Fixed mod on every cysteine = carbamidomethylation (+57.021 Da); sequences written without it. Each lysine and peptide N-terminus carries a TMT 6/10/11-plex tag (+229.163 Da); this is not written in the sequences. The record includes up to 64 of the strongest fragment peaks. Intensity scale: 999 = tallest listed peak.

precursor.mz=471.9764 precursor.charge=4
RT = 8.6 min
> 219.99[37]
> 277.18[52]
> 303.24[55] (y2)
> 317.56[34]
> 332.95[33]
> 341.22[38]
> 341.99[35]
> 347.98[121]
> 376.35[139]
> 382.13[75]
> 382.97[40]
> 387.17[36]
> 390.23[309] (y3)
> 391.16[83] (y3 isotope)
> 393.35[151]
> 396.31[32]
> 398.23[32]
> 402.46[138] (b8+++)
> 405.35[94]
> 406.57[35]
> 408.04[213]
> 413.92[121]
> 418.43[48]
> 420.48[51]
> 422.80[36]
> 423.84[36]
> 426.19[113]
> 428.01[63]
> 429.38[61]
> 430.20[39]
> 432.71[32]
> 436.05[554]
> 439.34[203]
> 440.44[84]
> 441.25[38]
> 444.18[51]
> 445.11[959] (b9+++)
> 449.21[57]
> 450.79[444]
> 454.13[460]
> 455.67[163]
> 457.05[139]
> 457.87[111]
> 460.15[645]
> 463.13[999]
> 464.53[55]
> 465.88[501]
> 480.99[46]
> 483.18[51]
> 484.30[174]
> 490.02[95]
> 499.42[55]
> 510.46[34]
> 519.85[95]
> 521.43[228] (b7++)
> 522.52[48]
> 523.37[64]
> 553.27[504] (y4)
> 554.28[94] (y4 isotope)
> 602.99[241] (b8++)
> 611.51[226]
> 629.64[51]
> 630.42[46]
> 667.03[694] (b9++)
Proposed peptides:
#1 AHYTHSDYQYSQR - highly likely
Mods: only the fixed ones | Chemical formula: C80[13C]4H118N23[15N]O26 | Calculated mass: 1883.8754 Da | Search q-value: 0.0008 | Protein: Plakophilin-2 (PKP2, Q99959) | Position in protein: 159-171 | Species: Homo sapiens | Measured neutral mass: 1883.876 Da | Order not fixed by the main ion series: A1-D7, Q12-R13

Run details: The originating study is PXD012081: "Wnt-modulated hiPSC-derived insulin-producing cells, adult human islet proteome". Sample species: Homo sapiens. Sample conditions: run type: fraction series; material: hiPSC-derived pancreatic endocrine cells and adult pancreatic islets (mixed in TMT pool); extract: basic pH reversed-phase peptide fraction. Protease for the digest: trypsin. Spectra were recorded on Orbitrap Fusion using CID fragmentation. Fragments were measured at unit resolution, so match them within 0.5 m/z.